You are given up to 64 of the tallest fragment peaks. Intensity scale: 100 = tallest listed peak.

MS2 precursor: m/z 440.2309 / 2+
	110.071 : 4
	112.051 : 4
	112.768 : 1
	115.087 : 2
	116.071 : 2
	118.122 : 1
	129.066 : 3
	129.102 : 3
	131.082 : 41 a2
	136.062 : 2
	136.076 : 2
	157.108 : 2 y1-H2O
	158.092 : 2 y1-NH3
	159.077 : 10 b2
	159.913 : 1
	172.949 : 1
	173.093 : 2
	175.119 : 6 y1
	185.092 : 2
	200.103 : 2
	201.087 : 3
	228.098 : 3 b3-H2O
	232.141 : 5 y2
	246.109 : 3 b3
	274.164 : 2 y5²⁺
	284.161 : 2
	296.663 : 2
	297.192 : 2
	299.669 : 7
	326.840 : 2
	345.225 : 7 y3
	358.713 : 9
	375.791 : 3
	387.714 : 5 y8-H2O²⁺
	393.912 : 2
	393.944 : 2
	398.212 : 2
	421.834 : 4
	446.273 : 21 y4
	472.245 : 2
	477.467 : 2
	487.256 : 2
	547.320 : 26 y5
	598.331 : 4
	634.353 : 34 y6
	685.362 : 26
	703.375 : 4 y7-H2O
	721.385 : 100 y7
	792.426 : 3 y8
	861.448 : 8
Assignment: SASSTTLGR 99%
PTMs: none
Elemental formula: C34H62N12O15
Monoisotopic mass: 878.4458 Da
Precursor mass error: +1.7 ppm
Explained intensity: 70%
Cleavages seen: 8 of 8
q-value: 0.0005
Source protein: Mucin-12 (MUC12, Q9UKN1)
Organism: Homo sapiens

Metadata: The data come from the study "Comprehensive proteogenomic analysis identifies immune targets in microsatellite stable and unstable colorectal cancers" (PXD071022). Derived from Homo sapiens. The sample: material: primary tumor tissue (colon); clinical group: colorectal adenocarcinoma; extract: HLA class I peptides (W6/32 immunoprecipitation). Peptides analyzed as is, no protease digest. Tandem mass spectra were obtained on Orbitrap Ascend.